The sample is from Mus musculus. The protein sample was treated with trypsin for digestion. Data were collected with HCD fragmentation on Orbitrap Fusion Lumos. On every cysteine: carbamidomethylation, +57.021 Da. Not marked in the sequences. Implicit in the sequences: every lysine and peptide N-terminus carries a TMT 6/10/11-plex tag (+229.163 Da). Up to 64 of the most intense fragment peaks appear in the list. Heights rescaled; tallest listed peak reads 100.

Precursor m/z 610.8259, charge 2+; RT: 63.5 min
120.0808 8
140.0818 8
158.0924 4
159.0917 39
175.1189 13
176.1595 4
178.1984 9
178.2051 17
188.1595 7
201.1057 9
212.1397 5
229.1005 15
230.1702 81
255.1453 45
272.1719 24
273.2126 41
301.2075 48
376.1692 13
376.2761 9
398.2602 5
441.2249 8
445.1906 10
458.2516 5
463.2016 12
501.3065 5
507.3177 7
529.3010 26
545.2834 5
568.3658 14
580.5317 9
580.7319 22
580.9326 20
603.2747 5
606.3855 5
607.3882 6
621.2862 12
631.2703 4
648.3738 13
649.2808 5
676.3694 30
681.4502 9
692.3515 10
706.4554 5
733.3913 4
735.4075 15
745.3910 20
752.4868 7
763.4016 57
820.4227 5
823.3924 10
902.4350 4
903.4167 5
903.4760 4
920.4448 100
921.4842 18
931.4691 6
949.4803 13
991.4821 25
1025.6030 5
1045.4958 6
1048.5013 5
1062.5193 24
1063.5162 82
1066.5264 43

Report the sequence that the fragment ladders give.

The precursor has m/z 610.8259 and charge 2+, which gives a neutral mass of 1219.637 Da.

From a start of water plus a proton (19.018), the y ions read from the C-terminal end:
y1 175.1189: +156.1011 = R
y2 272.1719: +97.0530 = P
y3 458.2516: +186.0797 = W
y4 545.2834: +87.0318 = S
y5 692.3515: +147.0681 = F
y6 823.3924: +131.0409 = M
y7 920.4448: +97.0524 = P
From the final y ion to the full peptide (MH+): 300.20 = A with the terminal +229.16

The b ions, taken from the N-terminus, build up from a proton (1.007):
b1 301.2075: +300.2002 = A with the terminal +229.16
b2 398.2602: +97.0527 = P
b3 529.3010: +131.0408 = M
b4 676.3694: +147.0684 = F
b5 763.4016: +87.0322 = S
b6 949.4803: +186.0787 = W
Between the last b ion and the whole peptide (MH+ - H2O): 253.15 = possibly P + R

Matched to APMFSWPR, 1219.637 Da calc.

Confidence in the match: secure, 99%
Matched peaks:
  120.0808 F immonium
  158.0924 y1-NH3
  159.0917 W immonium
  175.1189 y1
  201.1057 int. PM-CO
  229.1005 int. PM
  230.1702 intact tag
  255.1453 y2-NH3
  272.1719 y2
  273.2126 a1
  301.2075 b1
  376.1692 int. PMF
  398.2602 b2
  441.2249 y3-NH3
  458.2516 y3
  463.2016 int. PMFS
  501.3065 a3
  529.3010 b3
  545.2834 y4
  648.3738 a4
  649.2808 int. PMFSW
  676.3694 b4
  692.3515 y5
  735.4075 a5
  745.3910 b5-H2O
  763.4016 b5
  823.3924 y6
  902.4350 y7-H2O
  903.4167 y7-NH3
  920.4448 y7
  921.4842 a6
  931.4691 b6-H2O
  949.4803 b6
Looks chimeric with: LGPALATGNVVVMK/3 at m/z 610.04, with y1 376.2761, y2 507.3177, b4 568.3658, y3 606.3855, b5 681.4502, b6 752.4868